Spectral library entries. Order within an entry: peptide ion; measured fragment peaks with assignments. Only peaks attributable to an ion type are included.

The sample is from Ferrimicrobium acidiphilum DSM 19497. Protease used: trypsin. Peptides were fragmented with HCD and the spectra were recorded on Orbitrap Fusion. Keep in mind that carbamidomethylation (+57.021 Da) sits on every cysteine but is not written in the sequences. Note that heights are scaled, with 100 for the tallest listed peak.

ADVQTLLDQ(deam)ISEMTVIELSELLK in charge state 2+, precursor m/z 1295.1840
m/z = 589.361; int = 26.9; ann = y5+
m/z = 610.323; int = 28.0; ann = b6-H2O+
m/z = 628.331; int = 23.4; ann = b6+
m/z = 702.442; int = 22.4; ann = y6+
m/z = 723.407; int = 22.1; ann = b7-H2O+
m/z = 741.414; int = 20.0; ann = b7+
m/z = 831.482; int = 31.1; ann = y7+
m/z = 944.567; int = 34.0; ann = y8+
m/z = 967.475; int = 15.3; ann = b9-H2O+
m/z = 985.483; int = 34.7; ann = b9+
m/z = 1043.641; int = 15.7; ann = y9+
m/z = 1080.552; int = 20.6; ann = b10-H2O+
m/z = 1098.568; int = 23.2; ann = b10+
m/z = 1144.671; int = 23.5; ann = y10+
m/z = 1275.730; int = 38.1; ann = y11+
m/z = 1286.666; int = 21.5; ann = precursor-NH3++
m/z = 1404.756; int = 25.0; ann = y12+
m/z = 1491.797; int = 100.0; ann = y13+
m/z = 1604.888; int = 39.0; ann = y14+
m/z = 1733.918; int = 22.6; ann = y15+
m/z = 1848.971; int = 39.8; ann = y16+
m/z = 1962.031; int = 54.0; ann = y17+
Chance of being right: 99%